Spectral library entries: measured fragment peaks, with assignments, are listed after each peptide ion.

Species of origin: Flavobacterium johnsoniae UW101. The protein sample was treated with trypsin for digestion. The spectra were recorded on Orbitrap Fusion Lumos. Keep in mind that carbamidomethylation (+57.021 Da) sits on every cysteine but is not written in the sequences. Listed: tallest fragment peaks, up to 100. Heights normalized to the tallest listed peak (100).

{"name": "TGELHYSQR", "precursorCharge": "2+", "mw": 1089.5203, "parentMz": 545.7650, "mass": [110.070,112.086,126.964,129.101,131.081,151.793,158.091,159.075,163.084,166.060,175.118,187.070,194.091,215.138,220.068,223.154,234.123,242.857,243.133,251.149,260.123,266.529,268.772,270.107,273.133,280.832,288.118,300.153,301.128,303.175,338.720,342.432,345.644,345.668,355.194,362.181,362.879,373.181,380.154,380.192,390.207,401.201,402.209,409.218,437.213,449.210,457.725,466.241,466.732,477.290,480.232,486.235,488.242,488.745,493.238,495.241,505.235,510.264,520.250,523.752,528.252,535.261,536.243,536.760,538.259,553.270,607.571,618.316,673.315,690.327,701.321,707.692,746.410,803.410,861.441,898.401,914.435,932.451,944.423,989.472], "RelativeIntensity": [17,2,1,3,5,2,3,26,2,3,15,6,2,3,2,5,3,2,3,8,3,2,2,4,3,2,51,2,5,4,2,2,3,60,2,2,2,2,4,4,32,4,24,2,2,2,8,3,3,2,2,2,2,2,3,19,6,18,4,2,2,3,4,11,11,100,2,6,4,95,4,2,2,33,3,2,2,8,2,5], "annotation": ["imm. H","imm. R-NH3","","","a2","","y1-NH3","b2","","","y1","int GE","","int EL-CO","","int LH-CO","","","int EL","int LH","a3","","","b3-H2O","int HY-CO","","b3","int GEL","int HY","y2","","","","y5²⁺","","int ELH-H2O","","y3-NH3","","int ELH","y3","b4","y6²⁺","","int GELH","","y7-H2O²⁺","","y7²⁺","","","y8-H2O²⁺","","","","y8²⁺","","a5","b5-H2O","","","y4-H2O","y4-NH3","precursor-H2O²⁺","b5","y4","","","","y5","b6","","","y6","","b8-H2O","y7-H2O","y7","","y8"]}
Match probability: 0.99

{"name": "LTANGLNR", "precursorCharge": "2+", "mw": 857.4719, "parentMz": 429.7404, "mass": [112.086,125.106,129.101,142.122,145.096,152.106,155.081,158.091,169.133,171.112,173.091,175.118,186.087,187.143,197.128,215.138,243.108,255.108,268.164,272.134,272.196,285.154,289.161,311.170,328.197,354.139,385.217,402.244,412.218,424.228,425.212,442.239,459.265,538.271,539.256,556.281,573.307,584.275,609.307,610.297,626.334,627.318,644.344,655.313,701.366,711.348,727.381,728.369,745.391,755.375], "RelativeIntensity": [1,4,1,17,8,10,2,2,5,1,5,10,2,33,21,14,3,2,5,8,1,2,7,4,1,1,2,4,1,1,2,3,24,2,2,12,43,2,2,1,2,11,100,2,3,2,4,6,47,8], "annotation": ["imm. R-NH3","","","","int TA-CO","","int TA-H2O","y1-NH3","","int GL","int TA","y1","int AN","a2","b2-H2O","b2","int ANG","","b3-H2O","y2-NH3","","int NGL","y2","","","","y3-NH3","y3","","","","y4-NH3","y4","","","y5-NH3","y5","","","","","y6-NH3","y6","","","","y7-H2O","y7-NH3","y7",""]}
Match probability: 0.99

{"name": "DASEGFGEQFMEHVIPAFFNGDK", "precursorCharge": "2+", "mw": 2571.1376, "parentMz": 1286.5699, "mass": [159.075,169.096,187.070,199.070,217.081,237.134,256.091,262.117,262.138,267.108,274.102,295.142,315.129,316.164,319.160,332.206,334.138,350.217,366.176,385.133,391.159,399.151,416.176,417.137,433.202,434.166,435.237,442.155,460.167,462.196,463.233,487.181,497.215,502.191,545.219,560.248,563.244,577.275,580.270,589.223,607.235,610.300,616.289,644.284,710.312,727.337,732.297,735.289,749.321,755.317,757.364,767.328,772.341,775.288,793.297,798.375,831.338,859.336,862.411,868.400,877.415,878.402,895.426,903.343,921.354,930.406,958.404,990.500,991.492,992.489,1006.397,1008.510,1050.413,1063.424,1068.423,1071.485,1105.470,1107.577,1134.500,1162.489,1192.463,1244.634,1275.573,1310.490,1328.498,1373.677,1437.565,1447.547,1448.547,1449.578,1465.560,1504.720,1505.715,1536.634,1546.613,1564.626,1651.775,1659.710,1677.711,1762.816], "RelativeIntensity": [4,5,8,2,3,3,5,3,4,2,10,2,3,10,15,2,2,2,3,3,2,2,7,2,20,2,4,5,4,4,3,2,4,2,2,4,4,3,22,4,3,3,2,5,3,17,3,2,9,2,3,3,3,2,4,6,2,5,2,2,6,17,100,3,3,2,6,2,2,2,2,25,2,4,4,7,2,7,2,4,2,8,4,2,3,4,5,2,3,2,16,3,4,5,2,10,4,2,8,3], "annotation": ["a2","int PA","b2","int SE-H2O","int SE","int HV","b3-H2O","int FN","y2","int EH","b3","int FF","int GEQ","int PAF","y3","","int EGF","int HVI","int EHV","b4-H2O","int EGFG","","y4-NH3","","y4","int FNGD","","b5-H2O","b5","int FGEQ","int PAFF","","int MEHV","","","","y5-NH3","int PAFFN","y5","b6-H2O","b6","","","","y6-NH3","y6","","","","","","","","b8-H2O","b8","y7","","","","","y8-H2O","y8-NH3","y8","b9-H2O","b9","","","y9-H2O","y9-NH3","y9-NH3 isotope","","y9","b10-H2O","","b10","","","y10","","","","y11","","b12-H2O","b12","y12","a13","b13-H2O","b13-NH3","","b13","y13","y13 isotope","a14","b14-H2O","b14","y14","b15-H2O","b15","y15-NH3"]}
Match probability: 0.99

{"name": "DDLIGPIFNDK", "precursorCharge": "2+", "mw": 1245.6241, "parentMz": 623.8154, "mass": [120.080,129.101,130.085,136.075,147.112,155.081,183.148,185.055,199.180,201.122,203.065,211.143,223.107,227.174,231.060,240.170,251.102,262.139,268.164,269.112,292.165,296.196,298.138,310.175,314.207,316.149,344.144,345.216,346.175,359.155,362.169,364.185,367.196,376.181,377.145,379.196,387.237,397.207,411.222,415.234,431.264,449.274,459.258,477.269,492.280,506.223,510.290,523.249,587.281,588.339,605.363,636.334,644.302,733.385,772.395,773.385,790.406,903.489], "RelativeIntensity": [1,17,7,6,31,2,2,1,21,2,2,1,14,28,9,1,4,2,3,1,7,25,2,51,32,3,10,2,3,2,2,2,2,6,1,6,1,100,2,1,8,6,7,2,4,2,29,11,1,1,10,1,2,7,1,2,25,6], "annotation": ["imm. F","y1-H2O","y1-NH3","","y1","","","","","","a2","","","","b2","","","y2","int IGP","","","","","","","a3","b3","","","y3-NH3","","","y6²⁺","y3","int FND","","","","","int GPIF","","","","","","y4-NH3","","y4","int PIFND","","","y5","","y6","y7-H2O","y7-NH3","y7","y8"]}
Match probability: 0.99

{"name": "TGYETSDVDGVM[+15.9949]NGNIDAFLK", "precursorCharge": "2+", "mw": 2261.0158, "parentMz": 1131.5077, "mass": [159.075,171.075,185.091,187.107,193.096,195.075,197.091,213.086,215.101,219.112,221.091,231.096,233.164,242.185,260.195,265.117,272.122,277.117,283.139,286.102,293.112,300.154,304.112,304.129,322.138,332.159,334.138,346.138,350.133,360.154,375.185,376.148,382.207,388.149,394.159,397.133,405.175,407.263,415.144,419.157,423.185,433.146,433.170,447.221,451.180,478.300,486.217,514.216,518.208,534.217,546.231,552.229,577.269,577.332,578.208,593.326,596.218,597.256,603.238,618.286,621.248,651.272,661.257,706.409,715.406,716.405,718.265,736.274,753.346,754.285,798.338,800.322,805.378,808.336,817.341,820.452,835.342,853.354,877.473,932.366,950.370,974.490,991.515,1047.529,1057.527,1074.552,1138.548,1173.617,1230.639,1294.637,1328.646,1345.666,1392.645,1409.664,1444.733,1508.728,1559.759,1568.736,1646.792,1647.790], "RelativeIntensity": [17,13,13,15,37,8,8,32,17,11,24,13,8,9,61,16,10,16,14,16,72,9,24,19,82,10,33,8,20,12,8,22,8,14,27,18,10,55,22,12,21,10,21,12,57,100,11,13,9,30,11,16,13,21,13,94,14,9,10,10,12,10,15,41,11,15,22,22,9,27,9,12,14,9,18,24,14,11,58,10,9,10,57,11,14,78,50,14,77,44,11,70,9,43,19,12,12,9,13,15], "annotation": ["b2","","","int DV-CO","int GY-CO","","","int ET-H2O","int DV","int AF","int GY","int ET","","y2-H2O","y2","int YE-CO","int VDG","","","int TSD-H2O","int YE","int IDA","int TSD","b3-H2O","b3","","int DAF","","int GYE","","","int YET-H2O","","","int YET","","","y3","","int DGVM[+15.9949]","a4","int M[+15.9949]NGN","b4-H2O","int IDAF","b4","y4","","","","b5-H2O","","b5","","","","y5","","","","","b6-H2O","","","y6","","","","b7-H2O","","b7","","","","","","y7","b8-H2O","b8","y8","","b9-H2O","y9-NH3","y9","","","y10-CH4SO","y10","y11-CH4SO","y12-CH4SO","y12","","y13-CH4SO","y13-NH3","y13","y14-CH4SO","y14","y15-CH4SO","","y16-CH4SO","y16-CH4SO isotope"]}
Match probability: 0.99

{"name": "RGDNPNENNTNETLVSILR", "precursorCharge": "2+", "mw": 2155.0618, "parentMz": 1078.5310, "mass": [156.112,157.107,158.091,173.127,175.118,214.129,231.155,257.171,271.175,282.180,288.202,312.129,327.128,329.155,346.182,398.176,401.285,415.203,426.171,443.198,471.290,488.317,540.251,557.279,587.385,637.265,654.292,669.768,678.279,700.467,702.772,703.271,711.284,719.798,720.292,728.801,738.313,755.339,766.308,783.334,800.358,801.515,869.386,880.347,897.375,914.402,930.557,994.393,1011.417,1027.573,1040.497,1044.598,1048.009,1056.518,1061.013,1061.510,1068.441,1069.527,1070.020,1084.469,1095.441,1112.464,1145.644,1209.489,1226.511,1242.660,1259.685,1327.550,1328.554,1338.524,1355.546,1356.708,1373.730,1412.575,1438.578,1456.595,1502.771,1524.664,1525.658,1541.682,1569.678,1599.785,1616.801,1640.745,1668.741,1669.771,1696.839,1713.860,1737.759,1755.776,1783.877,1810.888,1827.903,1840.865,1868.863,1936.916,1953.939,1981.933,1982.937,1999.948], "RelativeIntensity": [3,4,4,2,32,3,3,7,12,3,4,11,2,63,4,2,3,3,10,18,2,7,2,2,4,2,5,5,6,5,2,2,5,7,7,4,3,7,5,15,3,15,3,3,8,3,4,3,8,3,2,6,8,14,8,18,2,15,100,3,3,8,8,2,4,4,6,4,5,4,10,5,15,3,4,5,5,2,2,3,6,3,3,5,4,3,3,14,3,4,2,8,22,3,3,3,6,4,7,5], "annotation": ["","y1-H2O","y1-NH3","","y1","b2","","","y2-NH3","","y2","b3-NH3","int DNP","b3","","","y3","a4","b4-NH3","b4","y4-NH3","y4","b5","","y5","b6-NH3","b6","b12-NH3²⁺","b12²⁺","y6","","","","b13-H2O²⁺","b13-NH3²⁺","b13²⁺","","a7","b7-NH3","b7","","y7","b16-H2O²⁺","b8-NH3","b8","","y8","b9-NH3","b9","y9-NH3","","y9","","","","","","precursor-H2O²⁺","precursor-NH3²⁺","a10","b10-NH3","b10","y10","b11-NH3","b11","y11-NH3","y11","a12","a12 isotope","b12-NH3","b12","y12-NH3","y12","","b13-H2O","b13","y13","","","a14","b14","y14-NH3","y14","a15","b15","","y15-NH3","y15","b16-H2O","b16","","y16-NH3","y16","a17","b17","","a18","b18","y18-NH3","y18"]}
Match probability: 0.99